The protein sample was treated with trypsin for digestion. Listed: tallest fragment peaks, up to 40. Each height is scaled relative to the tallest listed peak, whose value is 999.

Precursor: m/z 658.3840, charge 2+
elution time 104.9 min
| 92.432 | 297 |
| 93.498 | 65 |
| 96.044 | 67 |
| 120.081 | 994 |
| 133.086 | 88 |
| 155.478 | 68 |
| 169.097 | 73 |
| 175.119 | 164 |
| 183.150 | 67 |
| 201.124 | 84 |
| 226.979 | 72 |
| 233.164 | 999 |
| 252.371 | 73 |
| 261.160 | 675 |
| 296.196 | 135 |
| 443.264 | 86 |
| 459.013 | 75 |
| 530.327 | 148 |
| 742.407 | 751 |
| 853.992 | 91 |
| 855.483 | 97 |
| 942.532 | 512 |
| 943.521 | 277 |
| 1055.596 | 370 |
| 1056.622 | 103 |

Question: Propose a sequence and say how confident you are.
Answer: IFISLPDLLER
Posterior probability: 0.99

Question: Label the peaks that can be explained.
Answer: immonium F = 120.081, y1 = 175.119, IS internal = 201.124, a2 = 233.164, b2 = 261.160, b4-H2O = 443.264, y4 = 530.327, y6 = 742.407, y7 = 855.483, y8 = 942.532, y8 iso1 = 943.521, y9 = 1055.596

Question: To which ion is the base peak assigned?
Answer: Assignment for m/z 233.164: a2, i.e. the first 2 residues (IF), charge 1+, minus CO.

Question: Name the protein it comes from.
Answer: Cell division protein FstH (BB413_02700, A0A2A6XEN4, Helicobacter pylori), residues 324 to 334; number of other genes with the same peptide: 31.